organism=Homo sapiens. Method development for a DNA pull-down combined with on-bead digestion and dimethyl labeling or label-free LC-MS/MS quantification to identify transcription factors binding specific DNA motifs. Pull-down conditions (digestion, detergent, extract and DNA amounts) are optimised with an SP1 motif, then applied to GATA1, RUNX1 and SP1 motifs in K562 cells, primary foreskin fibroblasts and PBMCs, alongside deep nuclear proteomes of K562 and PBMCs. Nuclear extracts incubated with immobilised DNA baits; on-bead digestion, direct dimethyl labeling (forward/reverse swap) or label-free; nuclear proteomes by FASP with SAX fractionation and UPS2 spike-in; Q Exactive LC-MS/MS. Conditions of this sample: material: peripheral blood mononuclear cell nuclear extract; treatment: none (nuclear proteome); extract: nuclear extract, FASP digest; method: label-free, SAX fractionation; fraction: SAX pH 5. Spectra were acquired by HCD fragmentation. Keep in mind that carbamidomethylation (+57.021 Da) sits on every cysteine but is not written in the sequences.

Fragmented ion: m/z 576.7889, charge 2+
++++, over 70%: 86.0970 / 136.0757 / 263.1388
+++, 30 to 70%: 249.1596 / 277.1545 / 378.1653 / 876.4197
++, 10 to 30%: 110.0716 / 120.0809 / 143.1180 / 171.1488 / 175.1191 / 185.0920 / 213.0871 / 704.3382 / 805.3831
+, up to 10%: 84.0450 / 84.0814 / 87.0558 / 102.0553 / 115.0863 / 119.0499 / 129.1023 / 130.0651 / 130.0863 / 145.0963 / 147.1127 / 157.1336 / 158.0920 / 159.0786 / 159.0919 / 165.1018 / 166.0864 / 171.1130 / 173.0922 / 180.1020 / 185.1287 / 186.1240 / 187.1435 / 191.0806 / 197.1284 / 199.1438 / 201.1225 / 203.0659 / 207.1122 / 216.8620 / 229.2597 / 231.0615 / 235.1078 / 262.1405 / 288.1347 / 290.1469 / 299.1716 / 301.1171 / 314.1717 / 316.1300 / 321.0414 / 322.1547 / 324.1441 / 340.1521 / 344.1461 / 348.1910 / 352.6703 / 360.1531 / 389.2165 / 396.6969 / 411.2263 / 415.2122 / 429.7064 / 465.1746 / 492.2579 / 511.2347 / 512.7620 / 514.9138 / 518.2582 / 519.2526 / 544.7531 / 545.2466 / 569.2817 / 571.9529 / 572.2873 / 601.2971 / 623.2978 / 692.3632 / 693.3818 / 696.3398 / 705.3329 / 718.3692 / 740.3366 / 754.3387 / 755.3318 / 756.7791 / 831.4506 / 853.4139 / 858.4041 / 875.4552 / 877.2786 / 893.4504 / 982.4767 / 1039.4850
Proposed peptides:
1. LYATWEVDR 99%
Modified residues: none; Theoretical neutral mass: 1151.5611 Da; Mass error: +1.8 ppm; Precursor neutral mass: 1151.563 Da
What each peak is:
136.0757 → imm Y
86.0970 → imm L/I
249.1596 → a2
876.4197 → y7
277.1545 → b2
805.3831 → y6
704.3382 → y5
175.1191 → y1
518.2582 → y4
1039.4850 → y8
389.2165 → y3
159.0919 → imm W
173.0922 → internal AT
348.1910 → b3
858.4041 → y7-H2O
429.7064 → y7-H2O++
102.0553 → imm E
84.0450 → imm E-H2O
235.1078 → internal YA
207.1122 → internal YA-CO
511.2347 → y8-H2O++
288.1347 → internal TW
316.1300 → internal WE
290.1469 → y2
352.6703 → y5++
158.0920 → y1-NH3
145.0963 → internal AT-CO
344.1461 → internal EVD